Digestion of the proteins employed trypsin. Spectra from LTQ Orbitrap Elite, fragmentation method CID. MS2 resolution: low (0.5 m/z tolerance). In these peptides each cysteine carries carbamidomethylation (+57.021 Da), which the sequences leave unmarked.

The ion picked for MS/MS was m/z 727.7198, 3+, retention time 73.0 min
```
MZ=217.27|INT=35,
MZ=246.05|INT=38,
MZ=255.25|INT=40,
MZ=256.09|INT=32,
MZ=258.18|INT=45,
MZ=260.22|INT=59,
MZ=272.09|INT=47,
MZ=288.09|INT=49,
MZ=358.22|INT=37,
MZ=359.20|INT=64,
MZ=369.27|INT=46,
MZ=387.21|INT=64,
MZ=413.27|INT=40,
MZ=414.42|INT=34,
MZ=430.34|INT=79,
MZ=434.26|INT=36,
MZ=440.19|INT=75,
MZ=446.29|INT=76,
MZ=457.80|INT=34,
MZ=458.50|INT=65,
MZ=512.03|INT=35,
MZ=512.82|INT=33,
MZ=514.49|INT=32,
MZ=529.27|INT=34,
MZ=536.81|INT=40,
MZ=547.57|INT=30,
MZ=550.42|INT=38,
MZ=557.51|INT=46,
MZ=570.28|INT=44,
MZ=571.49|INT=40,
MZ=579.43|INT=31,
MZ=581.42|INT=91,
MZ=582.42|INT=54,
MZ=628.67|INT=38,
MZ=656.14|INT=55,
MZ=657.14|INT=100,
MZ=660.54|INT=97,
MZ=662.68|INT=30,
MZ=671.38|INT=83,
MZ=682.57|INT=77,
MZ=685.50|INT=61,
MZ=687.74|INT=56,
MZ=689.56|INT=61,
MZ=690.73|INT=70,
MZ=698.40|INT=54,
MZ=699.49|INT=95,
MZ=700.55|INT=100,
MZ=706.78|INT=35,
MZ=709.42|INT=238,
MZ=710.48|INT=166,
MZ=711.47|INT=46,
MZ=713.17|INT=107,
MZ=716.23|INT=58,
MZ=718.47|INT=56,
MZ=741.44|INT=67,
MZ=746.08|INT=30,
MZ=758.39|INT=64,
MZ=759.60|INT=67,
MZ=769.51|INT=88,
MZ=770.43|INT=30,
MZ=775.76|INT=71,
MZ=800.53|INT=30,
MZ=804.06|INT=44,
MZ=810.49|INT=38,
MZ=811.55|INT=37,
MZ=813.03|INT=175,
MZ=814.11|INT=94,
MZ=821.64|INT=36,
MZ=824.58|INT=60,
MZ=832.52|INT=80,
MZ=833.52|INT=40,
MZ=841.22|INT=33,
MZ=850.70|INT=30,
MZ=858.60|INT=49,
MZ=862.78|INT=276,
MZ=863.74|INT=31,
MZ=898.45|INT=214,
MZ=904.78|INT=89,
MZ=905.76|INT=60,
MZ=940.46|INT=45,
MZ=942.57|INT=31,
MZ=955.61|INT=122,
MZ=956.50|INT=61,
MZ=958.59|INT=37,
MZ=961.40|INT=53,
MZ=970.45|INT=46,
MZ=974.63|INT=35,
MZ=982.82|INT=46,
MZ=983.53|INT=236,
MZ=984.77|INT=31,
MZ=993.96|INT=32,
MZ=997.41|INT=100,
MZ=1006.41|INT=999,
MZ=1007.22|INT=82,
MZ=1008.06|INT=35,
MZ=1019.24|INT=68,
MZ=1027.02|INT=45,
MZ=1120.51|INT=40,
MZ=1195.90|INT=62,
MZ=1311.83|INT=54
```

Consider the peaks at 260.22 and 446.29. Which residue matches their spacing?
Observed 186.07, residue mass 186.08, matched to tryptophan (W).

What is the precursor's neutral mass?
2180.138 Da, which is the difference m/z − 1.00728 multiplied by 3.

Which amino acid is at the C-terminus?
K, lysine.

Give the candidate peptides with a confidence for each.
AVTDAVSDVKYKEDLTWLK
Assignment confidence: confident, 99%

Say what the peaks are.
y2 (260.22), b4 (387.21), y3 (446.29), b6 (557.51), y5 (660.54), y17^3 (671.38), b8 (759.60), y12^2 (769.51), y13^2 (813.03), b9 (858.60), y14^2 (862.78), y15^2 (898.45), y7 (904.78), y7+i (905.76), y16^2 (955.61), y17^2 (1006.41)

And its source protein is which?
Nebulin (Neb, A0A571BF58), residues 6050 to 6068.

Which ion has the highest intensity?
The peak at m/z 1006.41 comes from y17^2, that is, the last 17 residues (TDAVSDVKYKEDLTWLK), charge 2+.